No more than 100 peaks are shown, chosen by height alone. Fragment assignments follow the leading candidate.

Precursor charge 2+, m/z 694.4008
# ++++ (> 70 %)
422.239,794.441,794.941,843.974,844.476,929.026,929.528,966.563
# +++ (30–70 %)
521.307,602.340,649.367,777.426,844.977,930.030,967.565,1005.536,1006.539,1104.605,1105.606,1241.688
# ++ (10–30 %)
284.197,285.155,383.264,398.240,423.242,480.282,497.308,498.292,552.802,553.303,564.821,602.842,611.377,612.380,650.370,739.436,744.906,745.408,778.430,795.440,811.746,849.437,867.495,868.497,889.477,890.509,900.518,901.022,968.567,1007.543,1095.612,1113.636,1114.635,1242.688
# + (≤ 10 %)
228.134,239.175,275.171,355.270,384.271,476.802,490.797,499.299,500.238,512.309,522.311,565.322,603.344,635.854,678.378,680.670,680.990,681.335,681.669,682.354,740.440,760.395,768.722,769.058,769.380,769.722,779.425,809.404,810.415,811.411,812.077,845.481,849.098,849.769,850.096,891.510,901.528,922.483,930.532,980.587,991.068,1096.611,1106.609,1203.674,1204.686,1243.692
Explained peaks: 275.171 [y2 +QK], 422.239 [y3 +F], 521.307 [y4 +V], 649.367 [y5 +Q], 777.426 [y6 +Q], 890.509 [y7 +I], 1005.536 [y8 +D], 1104.605 [y9 +V], 552.802 [y9^2+], 1203.674 [y10 +V], 602.340 [y10^2+], 284.197 [b3 +IAV], 383.264 [b4 +V], 498.292 [b5 +D], 611.377 [b6 +I], 739.436 [b7 +Q], 867.495 [b8 +Q], 966.563 [b9 +V], 1113.636 [b10 +F], 1241.688 [b11 +Q], 760.395 [y6-17], 480.282 [b5-18], 1095.612 [b10-18], 355.270 [a4], 228.134 [internal QV], 384.271 [b4 iso1], 423.242 [y3 iso1], 499.299 [b5 iso1], 522.311 [y4 iso1], 553.303 [y9^2+ iso1], 602.842 [y10^2+ iso1], 603.344 [y10^2+ iso2], 612.380 [b6 iso1], 650.370 [y5 iso1], 740.440 [b7 iso1], 778.430 [y6 iso1], 868.497 [b8 iso1], 891.510 [y7 iso1], 967.565 [b9 iso1], 968.567 [b9 iso2], 1006.539 [y8 iso1], 1007.543 [y8 iso2], 1096.611 [b10-18 iso1], 1105.606 [y9 iso1], 1106.609 [y9 iso2], 1114.635 [b10 iso1], 1204.686 [y10 iso1], 1242.688 [b11 iso1], 1243.692 [b11 iso2]
Candidates, best first:
1. IAVVDIQQVFQK (prob. 0.99)
Chemical formula: C64H106N16O18
Theoretical neutral mass: 1386.7871 Da
Precursor error: -0.0 ppm
Share of listed intensity explained: 52%
Backbone bonds with an ion: 10 of 11

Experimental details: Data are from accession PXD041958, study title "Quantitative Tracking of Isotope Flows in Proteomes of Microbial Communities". Experimental condition: organism: acid mine drainage microbial community; material: biofilm; time: time point 0; setting: laboratory bioreactor, 40 °C, aerobic. The protein sample was treated with trypsin for digestion. Mass spectrometer: LTQ Orbitrap Velos. Fragmentation method: CID.